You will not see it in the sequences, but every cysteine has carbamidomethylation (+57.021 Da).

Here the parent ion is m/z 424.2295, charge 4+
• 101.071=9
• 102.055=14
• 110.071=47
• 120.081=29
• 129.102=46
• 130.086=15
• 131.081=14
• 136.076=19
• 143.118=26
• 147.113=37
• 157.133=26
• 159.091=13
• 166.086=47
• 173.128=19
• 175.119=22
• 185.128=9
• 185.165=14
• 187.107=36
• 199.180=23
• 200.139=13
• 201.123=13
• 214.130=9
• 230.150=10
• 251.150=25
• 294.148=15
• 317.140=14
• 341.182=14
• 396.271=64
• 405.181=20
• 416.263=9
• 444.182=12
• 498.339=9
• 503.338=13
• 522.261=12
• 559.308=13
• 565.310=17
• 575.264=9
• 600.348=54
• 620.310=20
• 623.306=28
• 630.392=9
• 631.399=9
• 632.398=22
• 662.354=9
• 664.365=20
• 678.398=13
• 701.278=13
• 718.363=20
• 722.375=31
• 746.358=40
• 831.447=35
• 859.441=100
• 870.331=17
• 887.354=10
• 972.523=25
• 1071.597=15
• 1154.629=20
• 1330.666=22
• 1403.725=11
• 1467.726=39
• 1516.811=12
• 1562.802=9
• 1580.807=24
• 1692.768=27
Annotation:
- 147.113: y1 +K
- 294.148: y2 +M(ox)
- 522.261: y4 +VE
- 623.306: y5 +T
- 1330.666: y12
- 1467.726: y13 +H
- 1580.807: y14 +L
- 859.441: b8
- 972.523: b9 +I
- 1071.597: b10 +V
- 129.102: y1-H2O
- 130.086: y1-NH3
- 230.150: y2-CH4SO
- 405.181: y3-H2O
- 559.308: y5-CH4SO
- 1403.725: y13-CH4SO
- 1516.811: y14-CH4SO
- 1562.802: y14-H2O
- 1154.629: b11-H2O
- 199.180: a2
- 831.447: a8
- 102.055: Imm-E
- 110.071: Imm-H
Ranking:
1) LLHEATGHIVTVEM(ox)K 0.99
Mods: oxidation on M14 | Elemental formula: C74H124N20O23S | Precursor mass error: +1.2 ppm | Explained intensity: 42% | Bond coverage: 9 of 14 | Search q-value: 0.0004 | Observed mass: 1692.889 Da

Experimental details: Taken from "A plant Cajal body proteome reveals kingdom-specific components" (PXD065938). The sample was taken from Nicotiana benthamiana. Recorded for this sample: material: leaf nuclear fractions and isolated Cajal bodies; extract: fluorescence-activated sorted nuclei and particles, crosslink reversed; method: label-free, Orbitrap Exploris 480, top20 HCD; pooled peak list. The sample was digested using trypsin. Fragment peaks have been charge-reduced to 1+ wherever their charge could be determined.